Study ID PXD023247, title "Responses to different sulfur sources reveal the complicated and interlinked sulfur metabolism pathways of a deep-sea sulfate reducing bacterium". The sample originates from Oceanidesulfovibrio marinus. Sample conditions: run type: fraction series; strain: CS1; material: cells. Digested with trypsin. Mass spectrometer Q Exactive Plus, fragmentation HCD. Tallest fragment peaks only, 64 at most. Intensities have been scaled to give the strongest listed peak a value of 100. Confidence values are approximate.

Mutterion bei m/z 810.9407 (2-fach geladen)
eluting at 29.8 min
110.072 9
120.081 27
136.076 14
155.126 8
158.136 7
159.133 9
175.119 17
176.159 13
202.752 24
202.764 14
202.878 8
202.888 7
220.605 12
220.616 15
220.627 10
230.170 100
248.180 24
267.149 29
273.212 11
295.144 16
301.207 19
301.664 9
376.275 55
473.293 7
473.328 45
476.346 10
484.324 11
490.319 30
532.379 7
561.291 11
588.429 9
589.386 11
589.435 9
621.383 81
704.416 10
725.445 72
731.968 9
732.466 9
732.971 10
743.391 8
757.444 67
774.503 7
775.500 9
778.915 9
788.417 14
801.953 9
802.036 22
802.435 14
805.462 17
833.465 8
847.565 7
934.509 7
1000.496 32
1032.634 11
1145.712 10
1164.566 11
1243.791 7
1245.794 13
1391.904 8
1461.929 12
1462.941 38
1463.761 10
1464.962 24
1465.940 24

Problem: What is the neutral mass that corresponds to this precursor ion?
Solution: Result 1619.867 Da; calc: (m/z − 1.00728) × 2.

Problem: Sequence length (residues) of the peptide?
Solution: 12 residues in total.

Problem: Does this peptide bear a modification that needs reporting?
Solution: Yes, report a TMT 6/10/11-plex tag on the N-terminus.

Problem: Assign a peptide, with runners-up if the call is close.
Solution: {"[+229.1629]-AMELNPDHPLVR": "near certain"}

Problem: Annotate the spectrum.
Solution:
m/z 110.07: H immonium
m/z 175.12: y1
m/z 230.17: whole tag
m/z 273.21: a1
m/z 301.21: b1
m/z 484.32: y4
m/z 561.29: b3
m/z 621.38: y5
m/z 788.42: b5
m/z 833.47: y7
m/z 1000.50: b7

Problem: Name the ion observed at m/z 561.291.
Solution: The signal at m/z 561.291 corresponds to b3, namely the first 3 residues (AME), charge 1+.

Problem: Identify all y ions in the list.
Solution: y1, y4, y5 and y7.

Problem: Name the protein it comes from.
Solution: Chaperone protein HtpG (htpG, A0ABX6NKX9), residues 575 to 586.